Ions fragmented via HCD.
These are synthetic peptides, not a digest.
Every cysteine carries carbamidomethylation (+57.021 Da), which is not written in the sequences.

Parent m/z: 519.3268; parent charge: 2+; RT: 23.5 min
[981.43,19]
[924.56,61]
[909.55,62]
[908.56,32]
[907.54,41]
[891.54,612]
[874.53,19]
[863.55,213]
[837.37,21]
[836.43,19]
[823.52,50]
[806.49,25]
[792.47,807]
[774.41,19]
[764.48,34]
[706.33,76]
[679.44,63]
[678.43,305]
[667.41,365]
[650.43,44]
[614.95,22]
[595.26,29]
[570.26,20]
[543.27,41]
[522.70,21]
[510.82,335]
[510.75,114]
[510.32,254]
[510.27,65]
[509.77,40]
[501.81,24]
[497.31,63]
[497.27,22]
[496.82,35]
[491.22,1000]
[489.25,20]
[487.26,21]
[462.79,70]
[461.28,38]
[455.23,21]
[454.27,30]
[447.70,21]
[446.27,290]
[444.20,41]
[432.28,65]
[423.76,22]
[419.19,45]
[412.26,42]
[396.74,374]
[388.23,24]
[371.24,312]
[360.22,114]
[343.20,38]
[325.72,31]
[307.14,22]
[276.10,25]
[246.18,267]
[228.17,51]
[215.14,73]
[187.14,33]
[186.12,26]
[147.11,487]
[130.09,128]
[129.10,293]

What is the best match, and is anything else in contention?
ITRPPINVK, 0.99

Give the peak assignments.
147.11 is y1+, 246.18 is y2+, 360.22 is y3+, 667.41 is y6+, 823.52 is y7+, 412.26 is y7++, 924.56 is y8+, 462.79 is y8++, 215.14 is b2+, 371.24 is b3+, 678.43 is b6+, 792.47 is b7+, 396.74 is b7++, 891.54 is b8+, 446.27 is b8++, 129.10 is y1-H2O+, 130.09 is y1-NH3+, 228.17 is y2-H2O+, 343.20 is y3-NH3+, 806.49 is y7-NH3+, 907.54 is y8-NH3+, 454.27 is y8-NH3++, 388.23 is b7-NH3++, 187.14 is a2+, 650.43 is a6+, 764.48 is a7+, 863.55 is a8+, 510.32 is precursor-H2O++, 510.82 is precursor-NH3++